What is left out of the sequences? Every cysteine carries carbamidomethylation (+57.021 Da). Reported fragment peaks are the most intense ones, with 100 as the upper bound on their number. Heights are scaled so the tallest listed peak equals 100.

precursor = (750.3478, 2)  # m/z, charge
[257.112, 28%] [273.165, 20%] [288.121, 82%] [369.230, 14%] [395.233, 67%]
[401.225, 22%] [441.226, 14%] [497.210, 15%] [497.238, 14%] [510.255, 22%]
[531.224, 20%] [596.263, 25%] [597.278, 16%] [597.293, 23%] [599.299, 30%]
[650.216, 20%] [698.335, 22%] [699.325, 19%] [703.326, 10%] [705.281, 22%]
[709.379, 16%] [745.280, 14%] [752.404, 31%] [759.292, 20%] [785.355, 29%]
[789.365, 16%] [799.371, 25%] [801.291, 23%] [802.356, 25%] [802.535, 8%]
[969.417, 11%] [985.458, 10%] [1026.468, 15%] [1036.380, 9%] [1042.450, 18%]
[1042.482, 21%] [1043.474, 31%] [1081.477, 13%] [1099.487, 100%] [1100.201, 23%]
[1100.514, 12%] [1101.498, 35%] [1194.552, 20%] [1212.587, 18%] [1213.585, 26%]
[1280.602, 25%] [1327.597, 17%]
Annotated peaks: y3 +FTK = 395.23 | y4 +D = 510.26 | y5 +S = 597.29 | y6 +T = 698.34 | y7 +T = 799.37 | y9 +N[+0.9840]A = 985.46 | y10 +G = 1042.48 | y11 +G = 1099.49 | y12 +L = 1212.59 | y13 +D = 1327.60 | b3 +TAD = 288.12 | b9 = 802.36 | y11-H2O = 1081.48 | y12-H2O = 1194.55 | b6-H2O = 497.24 | y12 isotope = 1213.59
Match: TADLGGN[+0.9840]ATTSDFTK
Certainty: probable, 95%
Modifications: deamidation on N7
Formula: C62H98N16O27
Calculated monoisotopic mass: 1498.6787 Da
Explained intensity: 45%
Bond coverage: 10 of 14
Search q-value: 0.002

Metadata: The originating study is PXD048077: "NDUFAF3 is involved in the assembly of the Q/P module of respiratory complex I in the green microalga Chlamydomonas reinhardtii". Source species: Chlamydomonas reinhardtii. Cleaved with trypsin. Source instrument: Q Exactive.